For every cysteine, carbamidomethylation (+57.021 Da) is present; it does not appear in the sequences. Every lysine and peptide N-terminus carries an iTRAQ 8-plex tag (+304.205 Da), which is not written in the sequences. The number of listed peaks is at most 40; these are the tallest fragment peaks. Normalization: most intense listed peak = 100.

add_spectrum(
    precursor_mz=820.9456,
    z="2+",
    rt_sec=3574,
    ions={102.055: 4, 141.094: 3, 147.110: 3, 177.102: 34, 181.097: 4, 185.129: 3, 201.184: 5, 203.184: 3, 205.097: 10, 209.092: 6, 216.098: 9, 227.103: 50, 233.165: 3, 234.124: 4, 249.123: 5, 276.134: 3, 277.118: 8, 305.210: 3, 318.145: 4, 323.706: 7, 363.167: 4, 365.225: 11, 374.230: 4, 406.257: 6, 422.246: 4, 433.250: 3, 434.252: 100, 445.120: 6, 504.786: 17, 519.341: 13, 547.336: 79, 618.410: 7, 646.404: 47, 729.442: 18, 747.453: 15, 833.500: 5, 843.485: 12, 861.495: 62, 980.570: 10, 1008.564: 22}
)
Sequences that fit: {"EIVTNFLAGFEP": "99%"}
Elemental formula: C70[13C]7H117N16[15N]O22; Mass error: +0.1 ppm; Intensity explained: 86%; Cleavages seen: 6 of 11; Precursor neutral mass: 1639.877 Da
Peak assignments: 102.055 imm. E, 177.102 internal-GF-CO, 185.129 internal-LA, 205.097 internal-GF, 216.098 internal-TN, 227.103 y2-H2O, 249.123 internal-FE-CO, 276.134 internal-AGF, 277.118 internal-FE, 305.210 cleaved tag, 363.167 internal-TNF, 406.257 a1, 434.252 b1, 519.341 a2, 547.336 b2, 618.410 a3, 646.404 b3, 729.442 b4-H2O, 747.453 b4, 833.500 a5, 843.485 b5-H2O, 861.495 b5, 980.570 a6, 1008.564 b6

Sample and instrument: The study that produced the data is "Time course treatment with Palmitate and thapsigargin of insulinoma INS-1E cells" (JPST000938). Species sampled: Rattus rattus. Experimental condition: material: INS-1E insulinoma cells; strain: INS-1E. For digestion, trypsin was used. Peptides were fragmented with HCD and the spectra were recorded on LTQ Orbitrap Velos.